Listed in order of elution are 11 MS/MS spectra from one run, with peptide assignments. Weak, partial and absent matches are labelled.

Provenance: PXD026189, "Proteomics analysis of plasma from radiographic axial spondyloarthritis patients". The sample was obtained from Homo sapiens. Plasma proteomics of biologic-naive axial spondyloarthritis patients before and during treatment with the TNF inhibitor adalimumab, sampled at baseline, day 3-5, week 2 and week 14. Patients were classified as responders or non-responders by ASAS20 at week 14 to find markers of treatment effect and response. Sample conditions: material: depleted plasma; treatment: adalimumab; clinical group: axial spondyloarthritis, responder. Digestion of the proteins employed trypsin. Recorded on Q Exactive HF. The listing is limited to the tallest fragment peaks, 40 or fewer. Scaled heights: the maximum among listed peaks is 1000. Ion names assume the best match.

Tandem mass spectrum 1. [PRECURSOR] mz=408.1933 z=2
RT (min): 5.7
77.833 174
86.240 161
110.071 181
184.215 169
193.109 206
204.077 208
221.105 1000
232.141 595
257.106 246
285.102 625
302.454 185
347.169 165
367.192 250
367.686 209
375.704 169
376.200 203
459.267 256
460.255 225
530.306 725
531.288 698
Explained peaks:
| m/z | ion |
|---|---|
| 110.071 | imm. H |
| 221.105 | b2-CH4SO |
| 232.141 | y2 |
| 257.106 | a2 |
| 285.102 | b2 |
| 347.169 | y3 |
| 376.200 | parent-CH4SO 2+ |
| 460.255 | y4 |
| 531.288 | y5 |
Candidate: M[Oxidation]HAIN[Deamidated]GR
Confidence: probable, 95%
PTMs: oxidation on M1 and deamidation on N5; Mass error: -4.3 ppm; Share of listed intensity explained: 59%; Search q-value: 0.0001

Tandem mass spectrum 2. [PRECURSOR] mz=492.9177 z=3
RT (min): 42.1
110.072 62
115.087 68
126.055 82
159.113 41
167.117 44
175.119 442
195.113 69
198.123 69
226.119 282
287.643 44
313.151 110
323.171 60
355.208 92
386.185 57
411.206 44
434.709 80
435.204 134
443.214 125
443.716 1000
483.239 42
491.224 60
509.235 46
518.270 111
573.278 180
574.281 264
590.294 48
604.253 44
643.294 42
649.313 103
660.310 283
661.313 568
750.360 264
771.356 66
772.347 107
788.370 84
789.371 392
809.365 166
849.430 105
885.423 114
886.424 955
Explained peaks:
| m/z | ion |
|---|---|
| 175.119 | y1 |
| 643.294 | b6 |
| 772.347 | b7 |
| 885.423 | b8 |
| 886.424 | b8 iso1 |
Candidate: SLSEPEELVRC[Carbamidomethyl]R picked at isotope +2
Confidence: unlikely, 35%
Other possibilities: KSWSTATSPLGGER (unlikely, 10%); other (possible, 55%)
Another sequence also explains some of the peaks.

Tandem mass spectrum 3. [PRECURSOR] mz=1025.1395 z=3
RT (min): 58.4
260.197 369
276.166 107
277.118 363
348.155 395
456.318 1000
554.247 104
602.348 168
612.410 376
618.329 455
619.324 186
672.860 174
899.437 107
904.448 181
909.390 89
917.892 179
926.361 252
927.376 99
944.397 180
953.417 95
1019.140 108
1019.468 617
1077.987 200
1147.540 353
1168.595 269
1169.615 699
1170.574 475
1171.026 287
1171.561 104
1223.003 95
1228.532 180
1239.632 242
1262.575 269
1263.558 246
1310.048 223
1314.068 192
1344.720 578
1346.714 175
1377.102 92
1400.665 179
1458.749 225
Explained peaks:
| m/z | ion |
|---|---|
| 260.197 | y2 |
| 456.318 | y4 |
| 554.247 | b5-NH3 |
| 612.410 | y6 |
| 944.397 | b16-NH3 2+ |
| 1019.140 | parent-H2O 3+ |
| 1019.468 | parent-NH3 3+ |
| 1223.003 | b21-NH3 2+ |
| 1400.665 | y13 |
Candidate: QALEEFQKEVSSC[Carbamidomethyl]HC[Carbamidomethyl]APC[Carbamidomethyl]QGN[Deamidated]GVPVLK
Confidence: possible, 50%
Other possibilities: other (possible, 50%)

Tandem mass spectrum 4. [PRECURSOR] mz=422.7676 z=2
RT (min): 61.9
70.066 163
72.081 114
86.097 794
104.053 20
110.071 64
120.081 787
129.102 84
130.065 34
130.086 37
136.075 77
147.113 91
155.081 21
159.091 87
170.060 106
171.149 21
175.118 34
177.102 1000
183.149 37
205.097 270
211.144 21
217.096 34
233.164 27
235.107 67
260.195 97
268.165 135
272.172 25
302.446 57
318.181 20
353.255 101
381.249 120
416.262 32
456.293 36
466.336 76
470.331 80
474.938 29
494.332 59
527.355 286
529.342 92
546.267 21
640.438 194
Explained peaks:
| m/z | ion |
|---|---|
| 70.066 | imm. P |
| 86.097 | imm. L/I |
| 120.081 | imm. F |
| 129.102 | y1-H2O |
| 130.086 | y1-NH3 |
| 147.113 | y1 |
| 155.081 | int GP |
| 177.102 | a2 |
| 183.149 | int PI-CO |
| 205.097 | b2 |
| 211.144 | int PI |
| 260.195 | y2 |
| 268.165 | int LGP |
| 318.181 | b3 |
| 381.249 | int LGPI |
| 470.331 | y4 |
| 527.355 | y5 |
| 640.438 | y6 |
Candidate: GFLGPIIK
Confidence: confident, 98%
PTMs: none; Mass error: -1.4 ppm; Share of listed intensity explained: 78%; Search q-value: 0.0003

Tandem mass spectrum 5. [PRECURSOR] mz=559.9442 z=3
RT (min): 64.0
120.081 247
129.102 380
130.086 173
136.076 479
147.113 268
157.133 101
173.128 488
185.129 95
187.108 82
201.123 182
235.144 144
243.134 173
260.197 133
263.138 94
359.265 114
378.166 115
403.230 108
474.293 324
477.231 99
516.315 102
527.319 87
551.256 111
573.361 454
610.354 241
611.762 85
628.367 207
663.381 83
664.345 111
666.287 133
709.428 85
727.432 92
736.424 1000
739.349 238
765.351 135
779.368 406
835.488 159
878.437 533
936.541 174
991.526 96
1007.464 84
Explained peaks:
| m/z | ion |
|---|---|
| 129.102 | y1-H2O |
| 130.086 | y1-NH3 |
| 147.113 | y1 |
| 173.128 | a2 |
| 201.123 | b2 |
| 739.349 | y13 2+ |
Candidate: TVMVNIENPEGIPVK and a calcium ion in place of two protons (+37.947 Da), position not fixed by the fragments
Confidence: unlikely, 30%
Other possibilities: other (likely, 70%)

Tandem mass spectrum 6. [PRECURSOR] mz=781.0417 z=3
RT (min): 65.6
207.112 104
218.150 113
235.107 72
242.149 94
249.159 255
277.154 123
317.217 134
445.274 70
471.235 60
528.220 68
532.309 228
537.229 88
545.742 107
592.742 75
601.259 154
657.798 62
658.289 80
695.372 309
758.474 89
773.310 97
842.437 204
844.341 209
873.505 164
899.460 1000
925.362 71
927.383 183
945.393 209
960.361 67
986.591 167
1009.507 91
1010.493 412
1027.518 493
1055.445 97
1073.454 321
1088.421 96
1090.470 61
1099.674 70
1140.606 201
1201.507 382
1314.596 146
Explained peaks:
| m/z | ion |
|---|---|
| 218.150 | y2 |
| 242.149 | int QL |
| 249.159 | a2 |
| 277.154 | b2 |
| 317.217 | y3 |
| 445.274 | y4 |
| 528.220 | b9-H2O 2+ |
| 532.309 | y5 |
| 537.229 | b9 2+ |
| 592.742 | b10-NH3 2+ |
| 601.259 | b10 2+ |
| 657.798 | b11 2+ |
| 658.289 | b5 |
| 695.372 | y6 |
| 773.310 | b6 |
| 842.437 | y7 |
| 844.341 | b7 |
| 899.460 | y8 |
| 927.383 | b8-H2O |
| 945.393 | b8 |
| 1009.507 | y9-H2O |
| 1010.493 | y9-NH3 |
| 1027.518 | y9 |
| 1055.445 | b9-H2O |
| 1073.454 | b9 |
| 1140.606 | y10 |
| 1201.507 | b10 |
| 1314.596 | b11 |
Candidate: IYEDHDATQQLQGFYSQVAK
Confidence: probable, 90%
PTMs: none; Mass error: +0.4 ppm; Share of listed intensity explained: 84%

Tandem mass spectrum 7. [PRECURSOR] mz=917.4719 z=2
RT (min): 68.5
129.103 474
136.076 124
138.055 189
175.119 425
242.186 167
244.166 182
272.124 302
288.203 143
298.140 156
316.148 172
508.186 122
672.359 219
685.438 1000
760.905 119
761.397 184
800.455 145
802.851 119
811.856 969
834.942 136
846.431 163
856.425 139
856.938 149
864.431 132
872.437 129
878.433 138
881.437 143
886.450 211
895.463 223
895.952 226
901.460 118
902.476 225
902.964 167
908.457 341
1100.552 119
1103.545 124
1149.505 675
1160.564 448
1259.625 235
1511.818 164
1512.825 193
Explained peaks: none made
Candidate: unassigned

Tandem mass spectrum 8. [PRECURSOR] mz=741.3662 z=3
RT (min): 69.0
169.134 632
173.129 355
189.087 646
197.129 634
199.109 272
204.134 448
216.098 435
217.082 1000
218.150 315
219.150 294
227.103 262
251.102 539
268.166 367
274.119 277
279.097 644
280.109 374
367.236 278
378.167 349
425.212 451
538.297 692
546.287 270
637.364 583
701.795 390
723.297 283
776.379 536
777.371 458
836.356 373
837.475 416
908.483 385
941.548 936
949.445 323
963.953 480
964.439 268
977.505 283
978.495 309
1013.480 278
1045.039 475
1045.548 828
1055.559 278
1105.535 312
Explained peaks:
| m/z | ion |
|---|---|
| 169.134 | a2 |
| 197.129 | b2 |
| 218.150 | y2 |
| 367.236 | b4 |
| 963.953 | y19 2+ |
| 978.495 | b10-H2O |
| 1013.480 | y20 2+ |
Candidate: VPVAVQGEDTVQSLTQGDGVAK and an aluminium ion in place of three protons (+23.958 Da), position not fixed by the fragments
Confidence: unlikely, 30%
Other possibilities: other (likely, 70%)

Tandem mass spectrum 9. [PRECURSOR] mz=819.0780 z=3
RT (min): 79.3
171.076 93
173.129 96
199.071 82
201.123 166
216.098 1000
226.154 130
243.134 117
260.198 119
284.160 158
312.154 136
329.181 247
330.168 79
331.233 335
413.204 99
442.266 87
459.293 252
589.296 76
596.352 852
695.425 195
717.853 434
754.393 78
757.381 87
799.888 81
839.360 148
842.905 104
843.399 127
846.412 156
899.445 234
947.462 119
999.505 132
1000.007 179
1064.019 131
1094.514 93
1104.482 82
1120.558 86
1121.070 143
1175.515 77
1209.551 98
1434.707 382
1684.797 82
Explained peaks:
| m/z | ion |
|---|---|
| 173.129 | int SI-CO |
| 199.071 | b2-NH3 |
| 201.123 | int SI |
| 216.098 | b2 |
| 226.154 | int PK |
| 243.134 | int LE |
| 260.198 | y2 |
| 312.154 | b3-NH3 |
| 329.181 | b3 |
| 330.168 | int LES |
| 331.233 | y3 |
| 442.266 | y4-NH3 |
| 459.293 | y4 |
| 589.296 | int PKDFT |
| 596.352 | y5 |
| 695.425 | y6 |
| 717.853 | y12 2+ |
| 754.393 | b7-NH3 |
| 842.905 | y14 2+ |
| 846.412 | y7 |
| 899.445 | y15 2+ |
| 947.462 | y8 |
| 999.505 | y17 2+ |
| 1000.007 | y17 2+ iso1 |
| 1064.019 | y18 2+ |
| 1120.558 | y19 2+ |
| 1209.551 | y10 |
| 1434.707 | y12 |
| 1684.797 | y14 |
Candidate: TNLESILSYPKDFTC[Trioxidation]VHQALK
Confidence: probable, 90%
PTMs: trioxidation on C15; Mass error: +0.9 ppm; Share of listed intensity explained: 84%; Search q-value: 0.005

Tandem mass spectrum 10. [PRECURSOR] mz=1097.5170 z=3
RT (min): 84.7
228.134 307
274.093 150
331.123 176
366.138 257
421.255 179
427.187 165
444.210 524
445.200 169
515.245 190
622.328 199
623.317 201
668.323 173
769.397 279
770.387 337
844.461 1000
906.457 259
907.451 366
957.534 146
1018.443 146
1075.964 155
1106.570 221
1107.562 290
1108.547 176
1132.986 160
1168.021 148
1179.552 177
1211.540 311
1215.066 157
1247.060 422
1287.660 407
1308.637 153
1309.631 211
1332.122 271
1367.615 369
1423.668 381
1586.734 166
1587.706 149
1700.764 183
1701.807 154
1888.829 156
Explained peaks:
| m/z | ion |
|---|---|
| 228.134 | b2 |
| 331.123 | int NTD |
| 421.255 | y3 |
| 427.187 | b4-NH3 |
| 444.210 | b4 |
| 623.317 | y5 |
| 668.323 | b7-NH3 |
| 770.387 | y6 |
| 907.451 | y7 |
| 1018.443 | y17 2+ |
| 1075.964 | y18 2+ |
| 1107.562 | y9 |
| 1168.021 | y20 2+ |
| 1211.540 | y21 2+ |
| 1215.066 | y22-CH4SO 2+ |
| 1247.060 | y22 2+ |
| 1309.631 | y11 |
| 1332.122 | y24 2+ |
| 1367.615 | y25 2+ |
| 1423.668 | y12 |
| 1586.734 | y13 |
| 1700.764 | y14 |
| 1888.829 | y16 |
Candidate: LNTDIAGLASAIDM[Oxidation]STNYNSDSLHFSN[Deamidated]VFR
Confidence: probable, 90%
PTMs: oxidation on M14 and deamidation on N27; Mass error: +2.9 ppm; Share of listed intensity explained: 58%; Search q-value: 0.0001

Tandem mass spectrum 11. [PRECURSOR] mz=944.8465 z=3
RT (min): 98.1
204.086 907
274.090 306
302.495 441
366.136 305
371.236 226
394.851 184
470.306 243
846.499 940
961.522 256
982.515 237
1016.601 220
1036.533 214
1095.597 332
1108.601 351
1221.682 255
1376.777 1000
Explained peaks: none made
Candidate: no reliable match